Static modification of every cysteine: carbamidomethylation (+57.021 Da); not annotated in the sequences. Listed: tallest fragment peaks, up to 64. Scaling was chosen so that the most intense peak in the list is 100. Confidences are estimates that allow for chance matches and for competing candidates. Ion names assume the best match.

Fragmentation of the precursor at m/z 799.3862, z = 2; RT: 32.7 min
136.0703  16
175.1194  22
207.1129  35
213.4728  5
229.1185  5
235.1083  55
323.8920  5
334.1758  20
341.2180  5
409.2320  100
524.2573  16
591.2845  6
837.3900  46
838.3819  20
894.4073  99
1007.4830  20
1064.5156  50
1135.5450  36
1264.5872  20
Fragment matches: 175.1194 [y1] | 409.2320 [y3] | 524.2573 [y4] | 837.3900 [y7] | 894.4073 [y8] | 1007.4830 [y9] | 1064.5156 [y10] | 1135.5450 [y11] | 1264.5872 [y12] | 235.1083 [b2] | 334.1758 [b3] | 591.2845 [b6] | 207.1129 [a2] | 229.1185 [int. VE]
Suggested sequence: AYVEAGLGPTDDPHR [secure, 99%]
Mods: none
Explained intensity: 91%
Protein: ABC transporter, ATP-binding protein (BruAb1_1738, Q57BC8)
Residues: 87-101

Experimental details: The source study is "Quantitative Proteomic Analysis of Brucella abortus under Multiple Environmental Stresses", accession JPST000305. Sample organism: Brucella abortus. Proteolysis: trypsin. MS/MS acquired on Q Exactive.